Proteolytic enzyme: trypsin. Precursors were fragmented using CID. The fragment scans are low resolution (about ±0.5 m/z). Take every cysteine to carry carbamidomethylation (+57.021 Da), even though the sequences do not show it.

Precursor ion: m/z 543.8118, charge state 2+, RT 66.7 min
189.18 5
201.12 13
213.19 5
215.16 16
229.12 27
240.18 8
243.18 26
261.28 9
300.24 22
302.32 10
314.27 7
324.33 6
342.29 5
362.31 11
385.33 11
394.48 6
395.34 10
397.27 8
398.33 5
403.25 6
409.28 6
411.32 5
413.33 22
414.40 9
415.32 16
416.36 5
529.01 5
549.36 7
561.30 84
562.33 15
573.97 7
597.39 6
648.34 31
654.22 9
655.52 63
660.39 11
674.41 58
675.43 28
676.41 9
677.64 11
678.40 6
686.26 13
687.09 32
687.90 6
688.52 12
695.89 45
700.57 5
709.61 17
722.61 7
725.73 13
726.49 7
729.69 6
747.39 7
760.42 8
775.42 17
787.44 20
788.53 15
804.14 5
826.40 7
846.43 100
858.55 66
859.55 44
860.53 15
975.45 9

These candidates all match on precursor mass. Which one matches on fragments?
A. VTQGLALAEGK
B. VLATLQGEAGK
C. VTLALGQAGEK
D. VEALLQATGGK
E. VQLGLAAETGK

Answer: D (VEALLQATGGK). Matched b and y ions per candidate: 1 for A, 2 for B, 3 for C, 13 for D and 2 for E.

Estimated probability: 0.99
Peak assignments:
261.28 → y3
362.31 → y4
561.30 → y6
674.41 → y7
787.44 → y8
394.48 → y8²⁺
858.55 → y9
229.12 → b2
300.24 → b3
413.33 → b4
826.40 → b8
243.18 → y3-H2O
395.34 → b4-H2O
201.12 → a2
385.33 → a4 or y8-H2O²⁺
562.33 → y6 iso1
675.43 → y7 iso1
859.55 → y9 iso1